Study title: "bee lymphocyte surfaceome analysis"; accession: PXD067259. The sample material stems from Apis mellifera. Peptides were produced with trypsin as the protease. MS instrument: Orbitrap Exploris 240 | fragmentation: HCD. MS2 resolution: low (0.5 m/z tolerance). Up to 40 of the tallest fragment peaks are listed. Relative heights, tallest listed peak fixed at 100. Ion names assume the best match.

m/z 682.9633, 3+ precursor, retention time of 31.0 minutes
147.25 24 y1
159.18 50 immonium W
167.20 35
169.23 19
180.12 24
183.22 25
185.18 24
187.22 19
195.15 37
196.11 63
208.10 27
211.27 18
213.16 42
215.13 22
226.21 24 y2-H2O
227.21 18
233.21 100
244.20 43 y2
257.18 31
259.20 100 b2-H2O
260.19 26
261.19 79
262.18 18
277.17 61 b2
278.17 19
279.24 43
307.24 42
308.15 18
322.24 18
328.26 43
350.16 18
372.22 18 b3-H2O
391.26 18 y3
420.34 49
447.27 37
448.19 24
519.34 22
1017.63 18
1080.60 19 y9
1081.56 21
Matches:
* EM[Oxidation]LPYWMSSSQYHM[Oxidation]PK: very likely
PTMs: oxidation on M2 and oxidation on M14
Explained intensity: 26%
Bond coverage: 5 of 15
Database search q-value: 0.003
Organism: Apis mellifera
Measured neutral mass: 2045.868 Da
Order taken from the database: E1-M2, L3-M7, S8-H13